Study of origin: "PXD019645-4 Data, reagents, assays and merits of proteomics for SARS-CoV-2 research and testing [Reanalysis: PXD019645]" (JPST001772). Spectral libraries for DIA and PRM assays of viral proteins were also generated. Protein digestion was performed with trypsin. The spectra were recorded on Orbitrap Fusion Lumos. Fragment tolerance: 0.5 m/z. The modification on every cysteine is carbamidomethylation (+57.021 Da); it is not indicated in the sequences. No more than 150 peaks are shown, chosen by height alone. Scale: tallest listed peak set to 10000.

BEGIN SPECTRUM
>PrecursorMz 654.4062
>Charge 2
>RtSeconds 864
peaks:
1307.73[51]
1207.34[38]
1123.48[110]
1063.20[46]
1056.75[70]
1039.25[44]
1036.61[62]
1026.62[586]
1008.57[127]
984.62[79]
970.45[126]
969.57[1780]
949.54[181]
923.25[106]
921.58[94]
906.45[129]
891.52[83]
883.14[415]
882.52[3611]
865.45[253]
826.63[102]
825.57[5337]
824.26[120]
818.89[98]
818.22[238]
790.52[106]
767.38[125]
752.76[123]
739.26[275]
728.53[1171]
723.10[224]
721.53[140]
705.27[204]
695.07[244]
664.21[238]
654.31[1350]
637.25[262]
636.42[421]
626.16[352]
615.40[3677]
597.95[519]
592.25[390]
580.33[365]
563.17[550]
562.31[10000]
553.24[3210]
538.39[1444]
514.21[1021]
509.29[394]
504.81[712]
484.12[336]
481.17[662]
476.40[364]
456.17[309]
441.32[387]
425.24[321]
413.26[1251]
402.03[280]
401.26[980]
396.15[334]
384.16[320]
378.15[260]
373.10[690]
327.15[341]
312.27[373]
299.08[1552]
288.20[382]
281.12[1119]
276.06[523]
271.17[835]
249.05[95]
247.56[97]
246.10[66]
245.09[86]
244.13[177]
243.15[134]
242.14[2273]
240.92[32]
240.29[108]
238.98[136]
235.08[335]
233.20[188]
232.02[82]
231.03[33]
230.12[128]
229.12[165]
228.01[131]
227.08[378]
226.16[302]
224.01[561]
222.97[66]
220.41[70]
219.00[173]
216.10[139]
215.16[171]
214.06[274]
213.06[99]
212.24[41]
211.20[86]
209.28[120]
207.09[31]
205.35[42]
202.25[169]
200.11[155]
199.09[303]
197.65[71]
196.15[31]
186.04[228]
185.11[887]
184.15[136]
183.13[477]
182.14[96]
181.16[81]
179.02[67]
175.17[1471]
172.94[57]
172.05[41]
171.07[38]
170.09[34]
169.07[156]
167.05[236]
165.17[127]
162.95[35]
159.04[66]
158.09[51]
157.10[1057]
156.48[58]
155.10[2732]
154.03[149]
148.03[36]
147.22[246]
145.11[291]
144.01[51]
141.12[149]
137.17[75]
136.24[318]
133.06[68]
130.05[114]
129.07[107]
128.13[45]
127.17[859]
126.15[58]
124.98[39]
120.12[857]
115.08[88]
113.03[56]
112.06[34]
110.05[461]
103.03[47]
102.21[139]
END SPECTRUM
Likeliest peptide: LAPGSGPITLLLR
Posterior probability: 99%
Monoisotopic mass: 1306.7973 Da
Share of listed intensity explained: 54%
Cleavages seen: 11 of 12
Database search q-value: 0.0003
Observed mass: 1306.798 Da
Order not shown by the fragments: T9-L10
Fragment assignments: 157.10 a2 or y1-H2O | 167.05 b2-H2O | 175.17 y1 | 185.11 b2 | 271.17 y2-NH3 | 288.20 y2 | 384.16 y3-NH3 | 401.26 y3 | 413.26 y7^2 | 514.21 y4 or y10^2 | 553.24 y11-H2O^2 | 562.31 y11^2 or b7-H2O | 580.33 b7 | 597.95 y12^2 | 615.40 y5 | 728.53 y6 | 825.57 y7 | 826.63 y7 M+1 | 865.45 y8-NH3 | 882.52 y8 | 969.57 y9 | 970.45 y9 M+1 | 1026.62 y10